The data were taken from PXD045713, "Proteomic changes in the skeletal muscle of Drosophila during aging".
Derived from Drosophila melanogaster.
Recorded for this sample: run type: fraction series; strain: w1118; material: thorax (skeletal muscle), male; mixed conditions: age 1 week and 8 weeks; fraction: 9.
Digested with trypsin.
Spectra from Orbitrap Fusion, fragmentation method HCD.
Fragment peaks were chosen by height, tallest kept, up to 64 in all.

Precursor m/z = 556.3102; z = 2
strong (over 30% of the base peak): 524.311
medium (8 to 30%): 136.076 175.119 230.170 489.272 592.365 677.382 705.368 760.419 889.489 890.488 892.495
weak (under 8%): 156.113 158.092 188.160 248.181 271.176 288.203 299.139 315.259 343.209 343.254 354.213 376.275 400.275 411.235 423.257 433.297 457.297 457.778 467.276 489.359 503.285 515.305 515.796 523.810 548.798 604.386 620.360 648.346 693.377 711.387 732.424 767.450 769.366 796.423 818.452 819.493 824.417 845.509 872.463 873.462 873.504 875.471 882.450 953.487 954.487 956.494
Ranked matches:
* [TMT6plex]-LGGYGM[Oxidation]LR 0.99
Modifications: a TMT 6/10/11-plex tag on the N-terminus and oxidation on M6
Formula: C46[13C]4H83N12[15N]O13S
Calculated monoisotopic mass: 1110.6059 Da
Cleavages seen: 7 of 7
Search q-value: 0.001
Order not fixed by the main ion series: none
Labelled peaks:
136.076 → imm(Y)
158.092 → y1-NH3
175.119 → y1
230.170 → intact tag
271.176 → y2-NH3
288.203 → y2
315.259 → a1
343.254 → b1
400.275 → b2
457.297 → b3
524.311 → precursor-CH4SO^2
592.365 → a4
620.360 → b4
648.346 → y6-CH4SO
677.382 → b5
705.368 → y7-CH4SO
760.419 → b6-CH4SO
769.366 → y7
796.423 → a6
824.417 → b6
873.504 → b7-CH4SO